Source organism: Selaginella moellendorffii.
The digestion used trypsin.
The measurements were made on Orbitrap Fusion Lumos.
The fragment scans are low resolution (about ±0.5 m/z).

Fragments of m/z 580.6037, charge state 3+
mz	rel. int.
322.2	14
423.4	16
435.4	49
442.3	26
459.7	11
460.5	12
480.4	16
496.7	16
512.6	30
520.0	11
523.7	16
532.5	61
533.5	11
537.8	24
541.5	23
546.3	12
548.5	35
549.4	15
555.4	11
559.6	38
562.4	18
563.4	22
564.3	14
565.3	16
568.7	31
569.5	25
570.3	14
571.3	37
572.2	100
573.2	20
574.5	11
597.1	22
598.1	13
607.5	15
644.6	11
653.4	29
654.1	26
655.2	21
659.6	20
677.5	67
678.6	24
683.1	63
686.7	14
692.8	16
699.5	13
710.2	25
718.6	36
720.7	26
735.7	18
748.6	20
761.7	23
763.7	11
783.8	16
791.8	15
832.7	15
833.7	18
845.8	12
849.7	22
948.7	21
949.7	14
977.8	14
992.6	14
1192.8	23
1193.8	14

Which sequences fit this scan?
ASDSANLDM[Oxidation]AAELLM[Oxidation]R, 99%

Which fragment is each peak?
{"322.2": "y2", "435.4": "y3", "548.5": "y4", "677.5": "y5", "748.6": "y6", "541.5": "y9++", "791.8": "y14++", "546.3": "b6", "992.6": "b10", "532.5": "b11++", "1192.8": "b12", "597.1": "b12++", "653.4": "b13++", "710.2": "b14++", "783.8": "b15++", "644.6": "b13-H2O++", "659.6": "b7 or y5-H2O", "549.4": "y4 iso1", "678.6": "y5 iso1", "1193.8": "b12 iso1"}

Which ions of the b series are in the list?
b6, b10, b11, b12, b13, b14 and b15.